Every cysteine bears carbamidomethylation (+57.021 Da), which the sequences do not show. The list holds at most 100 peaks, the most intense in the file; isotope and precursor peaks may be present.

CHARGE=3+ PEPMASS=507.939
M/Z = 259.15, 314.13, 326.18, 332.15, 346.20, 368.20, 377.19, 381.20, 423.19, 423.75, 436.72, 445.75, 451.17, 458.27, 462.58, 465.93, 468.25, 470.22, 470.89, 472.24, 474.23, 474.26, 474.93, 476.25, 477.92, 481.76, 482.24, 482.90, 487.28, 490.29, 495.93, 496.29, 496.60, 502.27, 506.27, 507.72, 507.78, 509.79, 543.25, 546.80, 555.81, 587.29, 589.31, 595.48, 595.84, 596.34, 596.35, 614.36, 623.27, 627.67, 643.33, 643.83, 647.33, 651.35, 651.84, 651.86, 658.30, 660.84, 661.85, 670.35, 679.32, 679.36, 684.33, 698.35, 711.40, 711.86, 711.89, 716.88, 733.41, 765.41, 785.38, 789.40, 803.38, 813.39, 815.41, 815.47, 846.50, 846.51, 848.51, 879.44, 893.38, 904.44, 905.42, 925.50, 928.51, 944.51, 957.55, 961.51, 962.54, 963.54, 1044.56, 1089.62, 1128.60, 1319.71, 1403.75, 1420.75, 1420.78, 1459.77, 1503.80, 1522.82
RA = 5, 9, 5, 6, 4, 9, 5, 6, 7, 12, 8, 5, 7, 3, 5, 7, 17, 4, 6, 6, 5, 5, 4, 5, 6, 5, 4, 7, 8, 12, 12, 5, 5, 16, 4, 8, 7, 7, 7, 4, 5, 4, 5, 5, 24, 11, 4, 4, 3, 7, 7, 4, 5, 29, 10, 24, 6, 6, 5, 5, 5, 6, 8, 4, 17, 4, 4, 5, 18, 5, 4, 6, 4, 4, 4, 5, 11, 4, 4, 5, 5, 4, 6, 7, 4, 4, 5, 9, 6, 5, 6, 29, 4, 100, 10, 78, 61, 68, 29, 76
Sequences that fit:
1. TTETKDIN[+0.9840]KLTEK (prob. 99%)
Monoisotopic mass: 1520.7934 Da | Share of listed intensity explained: 41% | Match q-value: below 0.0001 | Observed mass: 1520.795 Da | Order not fixed by the main ion series: L10-K13
Peak assignments: 490.29 (y4); 733.41 (y6); 846.50 (y7); 423.75 (y7 2+); 961.51 (y8); 1089.62 (y9); 595.84 (y10 2+); 1319.71 (y11); 1420.75 (y12); 474.26 (y12 3+); 332.15 (b3); 789.40 (b7); 904.44 (b8); 944.51 (y8-NH3); 651.35 (y11-H2O 2+); 651.84 (y11-NH3 2+); 1403.75 (y12-NH3); 314.13 (b3-H2O); 658.30 (b6-H2O); 1128.60 (b10-NH3); 679.36 (b12-H2O 2+); 502.27 (p-NH3 3+); 472.24 (internal KDIN[+0.9840]); 596.34 (y10 2+ isotope); 651.86 (y11-H2O 2+ isotope)

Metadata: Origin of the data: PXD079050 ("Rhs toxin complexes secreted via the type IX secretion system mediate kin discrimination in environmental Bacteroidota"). The specimen is from Chryseobacterium nematophagum. Experimental condition: material: culture supernatant (secreted proteins); genotype: wild type; time: overnight culture; extract: TCA precipitation. Digestion: trypsin. The peptides were measured on timsTOF HT.